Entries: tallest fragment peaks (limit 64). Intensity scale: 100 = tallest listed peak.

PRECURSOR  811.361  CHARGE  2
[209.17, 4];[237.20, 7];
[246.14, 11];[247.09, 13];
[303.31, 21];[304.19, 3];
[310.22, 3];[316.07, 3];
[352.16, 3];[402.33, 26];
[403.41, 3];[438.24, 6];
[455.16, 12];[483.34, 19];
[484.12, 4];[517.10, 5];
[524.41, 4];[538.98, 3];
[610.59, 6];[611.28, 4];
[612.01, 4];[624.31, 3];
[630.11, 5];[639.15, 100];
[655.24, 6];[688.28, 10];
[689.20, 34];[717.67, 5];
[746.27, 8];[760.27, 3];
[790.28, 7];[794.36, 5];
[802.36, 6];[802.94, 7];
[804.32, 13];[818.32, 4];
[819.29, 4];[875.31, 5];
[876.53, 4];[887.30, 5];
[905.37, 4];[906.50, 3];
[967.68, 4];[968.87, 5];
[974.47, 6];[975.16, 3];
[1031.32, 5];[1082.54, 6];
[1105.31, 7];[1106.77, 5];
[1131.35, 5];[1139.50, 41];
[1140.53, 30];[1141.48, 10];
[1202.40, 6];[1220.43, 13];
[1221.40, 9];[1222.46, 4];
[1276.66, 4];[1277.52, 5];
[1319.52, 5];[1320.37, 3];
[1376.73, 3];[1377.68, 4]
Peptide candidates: {"MDVHGDYSAEDVGVK": "99%"}
Chemical formula: C68H104N18O26S
Calculated monoisotopic mass: 1620.7090 Da
Matched intensity: 72%
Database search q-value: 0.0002
Termini: one end was not made by the enzyme
Residues the ladder does not order: A9-E10, V14-K15
Fragment ions: 246.14 (y2); 247.09 (b2); 303.31 (y3); 402.33 (y4); 403.41 (y4+i); 455.16 (a4); 483.34 (b4); 639.15 (y12^2); 655.24 (b6); 688.28 (y13^2); 689.20 (b13^2); 746.27 (y14^2); 790.28 (a7); 802.36 (precursor-18^2); 804.32 (y8); 818.32 (b7); 887.30 (b8-18); 905.37 (b8); 1082.54 (y10); 1105.31 (b10); 1139.50 (y11); 1140.53 (y11+i); 1202.40 (b11-18); 1220.43 (b11); 1221.40 (b11+i); 1276.66 (y12); 1319.52 (b12); 1320.37 (b12+i)

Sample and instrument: Sampled organism(s): Arabidopsis thaliana. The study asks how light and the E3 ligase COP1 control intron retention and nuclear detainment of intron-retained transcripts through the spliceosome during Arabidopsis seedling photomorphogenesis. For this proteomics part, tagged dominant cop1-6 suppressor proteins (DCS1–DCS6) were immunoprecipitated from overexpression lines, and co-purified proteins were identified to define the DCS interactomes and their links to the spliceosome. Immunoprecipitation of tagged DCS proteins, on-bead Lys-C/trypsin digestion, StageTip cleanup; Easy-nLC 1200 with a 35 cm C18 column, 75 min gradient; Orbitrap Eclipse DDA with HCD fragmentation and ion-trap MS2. Conditions of this sample: genotype: DCS6 overexpression (YFP tag); treatment: immunoprecipitation bait DCS6 (YFP tag). Enzymatic digestion was performed using trypsin. Fragmentation method: HCD. Expect fragment mass errors of up to 0.5 m/z.